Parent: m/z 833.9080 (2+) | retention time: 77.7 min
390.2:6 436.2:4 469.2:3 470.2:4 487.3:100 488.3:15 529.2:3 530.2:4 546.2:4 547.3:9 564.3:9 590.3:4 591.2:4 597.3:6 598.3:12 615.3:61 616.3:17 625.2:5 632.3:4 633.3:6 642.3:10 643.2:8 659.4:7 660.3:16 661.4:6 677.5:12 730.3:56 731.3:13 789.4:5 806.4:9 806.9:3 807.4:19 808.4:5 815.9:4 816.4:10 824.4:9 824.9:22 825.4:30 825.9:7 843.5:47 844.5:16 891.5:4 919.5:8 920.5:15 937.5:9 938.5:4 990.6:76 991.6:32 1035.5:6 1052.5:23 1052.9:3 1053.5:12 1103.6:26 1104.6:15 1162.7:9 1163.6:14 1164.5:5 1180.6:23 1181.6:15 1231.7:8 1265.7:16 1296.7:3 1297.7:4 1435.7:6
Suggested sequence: YGTNQLFLDQPSAGR - very high, 99%
PTMs: none | Formula: C73H111N21O24 | Precursor mass error: -5.8 ppm | Cleavages seen: 9 of 14 | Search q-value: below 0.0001 | Observed mass: 1665.801 Da | Residues whose order the peaks leave open: Y1-N4, S12-A13, G14-R15
Interpreted peaks: y4 390.2, y5 +P 487.3, y6 +Q 615.3, y7 +D 730.3, y8 +L 843.5, y9 +F 990.6, y10 +L 1103.6, y11 +Q 1231.7, b4 436.2, b5 +Q 564.3, b6 +L 677.5, b7 +F 824.4, b8 +L 937.5, b9 +D 1052.5, b10 +Q 1180.6, b13 +PSA 1435.7, y5-H2O 469.2, y5-NH3 470.2, y6-H2O 597.3, y6-NH3 598.3, b5-H2O 546.2, b5-NH3 547.3, b6-H2O 659.4, b6-NH3 660.3, b7-H2O 806.4, b7-NH3 807.4, b8-H2O 919.5, b8-NH3 920.5, b9-NH3 1035.5, b10-NH3 1163.6, precursor-H2O 2+ 824.9, y5 13C 488.3, y6 13C 616.3, b6-NH3 13C 661.4, y7 13C 731.3, b7-NH3 13C 808.4, y8 13C 844.5, b8 13C 938.5, y9 13C 991.6, y10 13C 1104.6, b10-NH3 13C 1164.5, b10 13C 1181.6

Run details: Organism of origin: Prymnesium parvum. Experimental condition: strain: 12B1; material: lyophilized cell pellet; extract: tryptic peptides (urea/SDS lysate). Proteins were proteolysed with trypsin. Mass spectrometer: Orbitrap Fusion. Fragmentation method: CID. Fragment tolerance: 0.5 m/z.